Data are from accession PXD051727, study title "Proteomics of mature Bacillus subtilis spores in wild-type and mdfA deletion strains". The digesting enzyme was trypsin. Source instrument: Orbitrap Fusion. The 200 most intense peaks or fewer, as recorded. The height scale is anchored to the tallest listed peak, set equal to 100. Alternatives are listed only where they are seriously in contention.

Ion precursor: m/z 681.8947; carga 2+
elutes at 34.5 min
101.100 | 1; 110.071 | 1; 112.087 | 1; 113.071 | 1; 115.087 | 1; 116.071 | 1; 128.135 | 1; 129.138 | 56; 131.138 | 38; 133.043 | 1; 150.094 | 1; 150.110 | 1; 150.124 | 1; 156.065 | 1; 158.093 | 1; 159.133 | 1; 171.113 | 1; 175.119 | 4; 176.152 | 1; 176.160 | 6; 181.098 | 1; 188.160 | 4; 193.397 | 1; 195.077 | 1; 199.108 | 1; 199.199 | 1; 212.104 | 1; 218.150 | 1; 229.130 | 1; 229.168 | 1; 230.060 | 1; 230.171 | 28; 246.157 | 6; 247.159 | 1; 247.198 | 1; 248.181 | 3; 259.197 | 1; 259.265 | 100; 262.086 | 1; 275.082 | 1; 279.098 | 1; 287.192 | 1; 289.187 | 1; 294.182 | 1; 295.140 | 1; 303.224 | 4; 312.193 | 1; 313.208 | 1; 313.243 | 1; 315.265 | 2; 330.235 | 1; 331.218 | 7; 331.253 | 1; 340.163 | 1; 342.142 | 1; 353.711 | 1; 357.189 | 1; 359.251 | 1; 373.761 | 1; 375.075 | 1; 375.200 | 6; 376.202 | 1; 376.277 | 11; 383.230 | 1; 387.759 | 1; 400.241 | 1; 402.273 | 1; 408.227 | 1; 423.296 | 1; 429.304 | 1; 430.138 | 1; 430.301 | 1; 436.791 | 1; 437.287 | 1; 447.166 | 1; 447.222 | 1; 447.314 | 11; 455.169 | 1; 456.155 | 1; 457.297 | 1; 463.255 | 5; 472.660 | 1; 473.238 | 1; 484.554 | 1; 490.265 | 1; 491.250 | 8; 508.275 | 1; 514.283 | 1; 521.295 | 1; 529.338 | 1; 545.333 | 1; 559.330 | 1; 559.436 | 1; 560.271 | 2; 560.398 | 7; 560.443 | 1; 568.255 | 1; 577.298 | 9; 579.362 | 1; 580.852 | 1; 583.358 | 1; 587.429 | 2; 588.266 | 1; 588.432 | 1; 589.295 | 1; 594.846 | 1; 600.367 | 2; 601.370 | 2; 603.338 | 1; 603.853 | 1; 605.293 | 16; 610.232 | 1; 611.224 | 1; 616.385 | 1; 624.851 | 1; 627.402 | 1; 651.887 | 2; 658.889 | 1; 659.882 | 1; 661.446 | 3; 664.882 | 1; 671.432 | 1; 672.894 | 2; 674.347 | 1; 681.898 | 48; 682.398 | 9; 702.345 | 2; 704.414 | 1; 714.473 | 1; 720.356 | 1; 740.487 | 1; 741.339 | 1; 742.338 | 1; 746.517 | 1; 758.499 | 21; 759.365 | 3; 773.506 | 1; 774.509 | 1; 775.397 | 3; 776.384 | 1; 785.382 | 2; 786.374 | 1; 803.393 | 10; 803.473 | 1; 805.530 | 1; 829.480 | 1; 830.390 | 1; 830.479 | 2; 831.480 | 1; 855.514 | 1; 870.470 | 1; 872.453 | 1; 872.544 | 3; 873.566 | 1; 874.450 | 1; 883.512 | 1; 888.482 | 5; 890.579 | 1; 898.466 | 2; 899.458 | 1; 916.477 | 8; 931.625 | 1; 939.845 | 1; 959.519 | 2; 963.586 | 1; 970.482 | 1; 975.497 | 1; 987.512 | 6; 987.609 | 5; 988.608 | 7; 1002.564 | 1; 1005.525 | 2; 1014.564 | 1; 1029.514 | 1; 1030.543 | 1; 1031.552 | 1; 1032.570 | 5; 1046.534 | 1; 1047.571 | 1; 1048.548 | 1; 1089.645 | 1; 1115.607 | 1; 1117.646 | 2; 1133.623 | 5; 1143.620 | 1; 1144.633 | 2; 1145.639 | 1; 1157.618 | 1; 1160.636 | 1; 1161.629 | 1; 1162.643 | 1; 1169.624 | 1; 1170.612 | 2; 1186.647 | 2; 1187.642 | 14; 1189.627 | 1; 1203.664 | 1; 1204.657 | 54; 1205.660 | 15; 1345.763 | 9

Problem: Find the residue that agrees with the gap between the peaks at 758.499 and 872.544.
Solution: The two peaks differ by 114.045; this matches asparagine (N), residue mass 114.043.

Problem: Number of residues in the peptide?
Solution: Peptide length = 8 residues.

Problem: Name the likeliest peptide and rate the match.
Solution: [TMT6plex]-TC[Carbamidomethyl]NPTLAK[TMT6plex] [secure]

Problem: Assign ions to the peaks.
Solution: 376.277 -> y1 | 447.314 -> y2 | 560.398 -> y3 | 661.446 -> y4 | 758.499 -> y5 | 872.544 -> y6 | 1032.570 -> y7 | 331.218 -> b1 | 491.250 -> b2 | 605.293 -> b3 | 702.345 -> b4 | 803.393 -> b5 | 916.477 -> b6 | 987.512 -> b7 | 359.251 -> y1-NH3 | 429.304 -> y2-H2O | 740.487 -> y5-H2O | 855.514 -> y6-NH3 | 1014.564 -> y7-H2O | 508.275 -> y7-NH3++ | 473.238 -> b2-H2O | 588.266 -> b3-NH3 | 785.382 -> b5-H2O | 786.374 -> b5-NH3 | 898.466 -> b6-H2O | 899.458 -> b6-NH3 | 970.482 -> b7-NH3 | 303.224 -> a1 | 463.255 -> a2 | 577.298 -> a3 | 674.347 -> a4 | 775.397 -> a5 | 888.482 -> a6 | 959.519 -> a7 | 672.894 -> parent-H2O++ | 681.898 -> parent++ | 294.182 -> int. PTL-H2O | 312.193 -> int. PTL | 383.230 -> int. PTLA | 133.043 -> imm C(cam) | 230.171 -> whole tag | 128.135 -> reporter ion | 129.138 -> reporter ion | 131.138 -> reporter ion | 682.398 -> parent++ iso1

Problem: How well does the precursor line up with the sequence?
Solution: Compared with the calculated m/z (681.8944), the error amounts to +0.4 ppm.

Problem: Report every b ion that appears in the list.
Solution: b1, b2, b3, b4, b5, b6 and b7.